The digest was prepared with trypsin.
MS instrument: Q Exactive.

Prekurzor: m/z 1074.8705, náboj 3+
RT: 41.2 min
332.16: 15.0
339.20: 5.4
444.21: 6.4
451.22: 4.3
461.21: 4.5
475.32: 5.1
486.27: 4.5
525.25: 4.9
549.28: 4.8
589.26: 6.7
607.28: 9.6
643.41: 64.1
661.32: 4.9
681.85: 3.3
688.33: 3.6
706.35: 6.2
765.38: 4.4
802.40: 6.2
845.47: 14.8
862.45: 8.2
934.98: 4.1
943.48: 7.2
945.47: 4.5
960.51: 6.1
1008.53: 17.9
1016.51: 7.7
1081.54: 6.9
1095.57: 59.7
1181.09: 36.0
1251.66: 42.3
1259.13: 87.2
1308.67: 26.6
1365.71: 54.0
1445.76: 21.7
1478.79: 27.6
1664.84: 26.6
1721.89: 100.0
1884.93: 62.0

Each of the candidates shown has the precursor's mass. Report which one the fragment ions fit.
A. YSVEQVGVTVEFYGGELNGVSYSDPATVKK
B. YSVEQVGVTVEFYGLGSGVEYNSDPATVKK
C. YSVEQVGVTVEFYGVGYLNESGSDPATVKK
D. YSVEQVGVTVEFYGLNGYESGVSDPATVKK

A, that is, YSVEQVGVTVEFYGGELNGVSYSDPATVKK. Matching the b and y ions to the spectrum gives 18 for A, 13 for B, 13 for C and 13 for D.

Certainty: 0.99
Peak identities:
y4+: 475.32
y6+: 643.41
y8+: 845.47
y9+: 1008.53
y10+: 1095.57
y12+: 1251.66
y13+: 1365.71
y14+: 1478.79
y16+: 1664.84
y17+: 1721.89
y18+: 1884.93
y19++: 1016.51
y22++: 1181.09
y24++: 1259.13
y25++: 1308.67
b5+: 607.28
b6+: 706.35
b8+: 862.45
b3-H2O+: 332.16
b4-H2O+: 461.21
b5-H2O+: 589.26
b6-H2O+: 688.33
b9-H2O+: 945.47
internal SVEQ: 444.21